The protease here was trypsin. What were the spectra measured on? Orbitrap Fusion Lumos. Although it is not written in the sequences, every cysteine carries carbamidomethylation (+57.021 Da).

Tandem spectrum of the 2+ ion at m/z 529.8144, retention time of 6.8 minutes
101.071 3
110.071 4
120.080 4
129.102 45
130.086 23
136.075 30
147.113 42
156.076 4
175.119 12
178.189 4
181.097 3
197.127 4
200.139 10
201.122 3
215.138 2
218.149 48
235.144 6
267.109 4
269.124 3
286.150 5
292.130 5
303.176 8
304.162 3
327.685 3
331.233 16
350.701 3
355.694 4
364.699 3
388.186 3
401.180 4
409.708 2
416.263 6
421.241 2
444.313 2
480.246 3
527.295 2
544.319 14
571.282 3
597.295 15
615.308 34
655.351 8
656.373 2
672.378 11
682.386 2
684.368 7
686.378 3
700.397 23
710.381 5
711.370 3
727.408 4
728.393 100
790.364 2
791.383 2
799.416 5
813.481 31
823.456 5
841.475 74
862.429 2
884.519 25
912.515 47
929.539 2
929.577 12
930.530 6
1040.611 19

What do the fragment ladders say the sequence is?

The neutral mass calculated from the precursor m/z 529.8144 and charge 2+ is 1057.614 Da.

y series, reading in from the C-terminus, initial value water plus a proton (19.018):
y1 147.113: +128.095 = K
y2 218.149: +71.036 = A
y3 331.233: +113.084 = L/I
y4 444.313: +113.080 = L/I
y? 929.577: +485.264 = a gap, left open
Taking the last y ion from MH+ leaves 129.04 = E

We read the b series from the N-terminus, starting from a proton (1.007):
b2 286.150: +285.143 = possibly E + R, or V + W
b3 401.180: +115.030 = D
b5 615.308: +214.128 = possibly L/I + T
b6 728.393: +113.085 = L/I
b7 841.475: +113.082 = L/I
b8 912.515: +71.040 = A
From the final b ion to the full peptide (MH+, water subtracted): 128.10 = K

Across the two ladders, b 286.150 to the complement of y 929.577: 156.10 = R

Partial sequence: ERD<214.128>LLAK. Leu and Ile weigh the same, so both are written L.

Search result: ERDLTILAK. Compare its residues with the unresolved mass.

214.128 = LT (calculated 214.132)
Peptide mass: 1057.613 Da (calculated).

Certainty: 0.99
Matched peaks: 129.102 is y1-H2O, 130.086 is y1-NH3, 147.113 is y1, 197.127 is internal LT-H2O, 200.139 is y2-H2O, 201.122 is y2-NH3, 215.138 is internal LT, 218.149 is y2, 269.124 is b2-NH3, 286.150 is b2, 331.233 is y3, 355.694 is b6-H2O²⁺, 364.699 is b6²⁺, 401.180 is b3, 421.241 is b7²⁺, 444.313 is y4, 597.295 is b5-H2O, 615.308 is b5, 700.397 is a6, 710.381 is b6-H2O, 711.370 is b6-NH3, 728.393 is b6, 813.481 is a7, 841.475 is b7, 884.519 is a8, 912.515 is b8, 929.577 is y8